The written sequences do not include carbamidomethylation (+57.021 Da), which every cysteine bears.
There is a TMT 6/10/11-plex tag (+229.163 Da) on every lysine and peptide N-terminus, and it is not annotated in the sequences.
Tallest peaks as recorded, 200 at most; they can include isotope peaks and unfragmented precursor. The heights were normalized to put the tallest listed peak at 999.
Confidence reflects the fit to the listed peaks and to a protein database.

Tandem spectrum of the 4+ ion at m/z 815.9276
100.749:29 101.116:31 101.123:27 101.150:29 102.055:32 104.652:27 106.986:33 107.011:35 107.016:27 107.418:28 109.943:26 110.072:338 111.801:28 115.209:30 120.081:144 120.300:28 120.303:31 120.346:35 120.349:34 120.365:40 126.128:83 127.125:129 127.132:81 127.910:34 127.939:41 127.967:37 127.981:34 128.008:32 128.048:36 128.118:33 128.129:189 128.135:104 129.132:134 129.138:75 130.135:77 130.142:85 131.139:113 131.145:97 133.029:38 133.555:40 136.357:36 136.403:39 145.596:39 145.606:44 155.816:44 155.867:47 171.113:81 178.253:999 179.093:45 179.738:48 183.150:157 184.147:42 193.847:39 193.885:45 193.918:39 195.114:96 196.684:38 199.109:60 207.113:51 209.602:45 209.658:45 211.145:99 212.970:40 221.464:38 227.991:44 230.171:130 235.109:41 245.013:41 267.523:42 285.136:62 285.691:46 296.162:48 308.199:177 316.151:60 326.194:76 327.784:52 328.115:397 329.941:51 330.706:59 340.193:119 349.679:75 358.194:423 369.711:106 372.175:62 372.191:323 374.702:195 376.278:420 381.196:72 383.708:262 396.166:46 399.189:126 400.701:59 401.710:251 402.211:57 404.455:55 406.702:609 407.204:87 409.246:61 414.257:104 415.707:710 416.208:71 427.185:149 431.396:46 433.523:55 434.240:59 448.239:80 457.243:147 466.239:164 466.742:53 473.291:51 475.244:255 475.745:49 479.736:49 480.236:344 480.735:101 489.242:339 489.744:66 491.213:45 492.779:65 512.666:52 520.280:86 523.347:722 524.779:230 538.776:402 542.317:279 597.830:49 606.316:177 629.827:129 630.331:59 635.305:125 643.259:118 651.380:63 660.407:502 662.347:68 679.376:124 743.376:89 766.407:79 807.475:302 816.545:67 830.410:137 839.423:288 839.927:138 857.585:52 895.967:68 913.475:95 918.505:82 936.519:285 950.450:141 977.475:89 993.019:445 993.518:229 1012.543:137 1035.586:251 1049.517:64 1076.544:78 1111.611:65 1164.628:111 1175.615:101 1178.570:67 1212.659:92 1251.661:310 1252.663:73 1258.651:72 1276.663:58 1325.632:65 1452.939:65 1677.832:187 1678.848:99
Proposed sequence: TM(ox)QHSFVVTPPLPDDVSEVEFHFK (0.99)
Calculated monoisotopic mass: 3259.6629 Da
Precursor mass error: +5.6 ppm
Matched intensity: 66%
Cleavages seen: 17 of 23
Protein match: Uncharacterized protein (Dhaf_0658, B8FVT7)
Protein's organism: Desulfitobacterium hafniense
Neutral mass: 3259.681 Da
Residues whose order the peaks leave open: T1-Q3, P13-V16
What each peak is: 102.055 E immonium, 110.072 H immonium, 120.081 F immonium, 126.128 reporter ion, 127.125 reporter ion, 127.132 reporter ion, 128.129 reporter ion, 128.135 reporter ion, 129.132 reporter ion, 129.138 reporter ion, 130.135 reporter ion, 130.142 reporter ion, 131.139 reporter ion, 131.145 reporter ion, 171.113 internal TP-CO, 183.150 internal PL-CO, 195.114 internal PP, 199.109 internal TP, 207.113 internal SF-CO, 211.145 internal PL, 230.171 intact tag, 235.109 internal SF, 285.136 internal FH, 296.162 internal TPP, 308.199 internal PPL, 316.151 internal VSE, 328.115 internal PDD, 330.706 y3^2, 372.191 b4^2, 376.278 y1, 406.702 b5-H2O^2, 407.204 b5-H2O^2 iso1, 409.246 internal TPPL, 414.257 b2-CH4SO, 415.707 b5^2, 416.208 b5^2 iso1, 427.185 internal PDDV, 480.236 b6-H2O^2, 480.735 b6-H2O^2 iso1, 489.242 b6^2, 489.744 b6^2 iso1, 520.280 internal PPLPD, 523.347 y2, 538.776 b7^2, 542.317 b3-CH4SO, 606.316 b3, 629.827 b9-H2O^2, 630.331 b9-H2O^2 iso1, 635.305 internal PPLPDD, 643.259 internal PDDVSE, 660.407 y3, 662.347 y15^3, 679.376 b4-CH4SO, 743.376 b4, 766.407 b5-CH4SO, 807.475 y4, 830.410 b5, 839.423 y12^2, 839.927 y12^2 iso1, 895.967 y13^2, 913.475 b6-CH4SO, 918.505 y5-H2O, 936.519 y5, 977.475 b6, 993.019 y15^2, 993.518 y15^2 iso1, 1012.543 b7-CH4SO, 1035.586 y6, 1076.544 b7, 1111.611 b8-CH4SO, 1164.628 y7, 1175.615 b8, 1212.659 b9-CH4SO, 1251.661 y8, 1252.663 y8 iso1, 1258.651 b9-H2O, 1276.663 b9, 1677.832 y12, 1678.848 y12 iso1

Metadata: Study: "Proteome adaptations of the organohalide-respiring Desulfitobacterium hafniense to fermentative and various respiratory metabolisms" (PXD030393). The specimen is from Desulfitobacterium hafniense DCB-2. Conditions of this sample: strain: DCB-2; material: cells; extract: OFF-Gel peptide fraction; fraction: 03. Enzyme used for proteolysis: trypsin. The mass spectrometer used was Orbitrap Fusion Lumos, with HCD as the fragmentation method.